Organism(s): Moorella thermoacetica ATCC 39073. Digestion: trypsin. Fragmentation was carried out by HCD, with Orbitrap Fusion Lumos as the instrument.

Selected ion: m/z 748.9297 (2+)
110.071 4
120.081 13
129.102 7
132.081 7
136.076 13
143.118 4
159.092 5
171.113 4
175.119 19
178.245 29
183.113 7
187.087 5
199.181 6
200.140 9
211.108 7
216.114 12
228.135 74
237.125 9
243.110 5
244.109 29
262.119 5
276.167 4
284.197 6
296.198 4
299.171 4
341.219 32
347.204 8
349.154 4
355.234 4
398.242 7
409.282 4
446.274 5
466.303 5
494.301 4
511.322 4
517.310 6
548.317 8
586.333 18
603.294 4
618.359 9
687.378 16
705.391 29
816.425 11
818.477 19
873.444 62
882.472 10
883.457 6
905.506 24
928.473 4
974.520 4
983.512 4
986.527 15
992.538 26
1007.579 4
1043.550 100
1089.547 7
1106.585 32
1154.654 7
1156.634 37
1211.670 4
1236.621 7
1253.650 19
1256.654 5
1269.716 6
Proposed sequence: LNIIGLGETPSGGLR [confident, 99%]
Explained intensity: 50% | Bond coverage: 9 of 14 | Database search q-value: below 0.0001 | Precursor neutral mass: 1495.845 Da | Order not shown by the fragments: L1-N2, P10-L14
Peak assignments:
110.071 4 n/a
120.081 13 n/a
129.102 7 n/a
132.081 7 n/a
136.076 13 n/a
143.118 4 internal IG-28
159.092 5 n/a
171.113 4 internal IG
175.119 19 y1
178.245 29 n/a
183.113 7 n/a
187.087 5 n/a
199.181 6 n/a
200.140 9 a2
211.108 7 b2-17
216.114 12 n/a
228.135 74 b2
237.125 9 n/a
243.110 5 n/a
244.109 29 n/a
262.119 5 n/a
276.167 4 n/a
284.197 6 internal IIG
296.198 4 n/a
299.171 4 n/a
341.219 32 b3
347.204 8 n/a
349.154 4 n/a
355.234 4 n/a
398.242 7 internal NIIG
409.282 4 n/a
446.274 5 n/a
466.303 5 n/a
494.301 4 b5-17
511.322 4 b5
517.310 6 n/a
548.317 8 n/a
586.333 18 y6
603.294 4 n/a
618.359 9 n/a
687.378 16 y7
705.391 29 n/a
816.425 11 y8
818.477 19 n/a
873.444 62 y9
882.472 10 n/a
883.457 6 n/a
905.506 24 n/a
928.473 4 n/a
974.520 4 n/a
983.512 4 n/a
986.527 15 y10
992.538 26 n/a
1007.579 4 n/a
1043.550 100 y11
1089.547 7 n/a
1106.585 32 n/a
1154.654 7 n/a
1156.634 37 y12
1211.670 4 n/a
1236.621 7 n/a
1253.650 19 n/a
1256.654 5 n/a
1269.716 6 y13
Probably mixed in: GWFNSSLSTAVATR (2+, m/z 748.88): b2 244.109, y2 276.167, y3 347.204, y4 446.274, y5 517.310, y6 618.359, y7 705.391, y8 818.477, y9 905.506, y10 992.538, y11 1106.585, y12 1253.650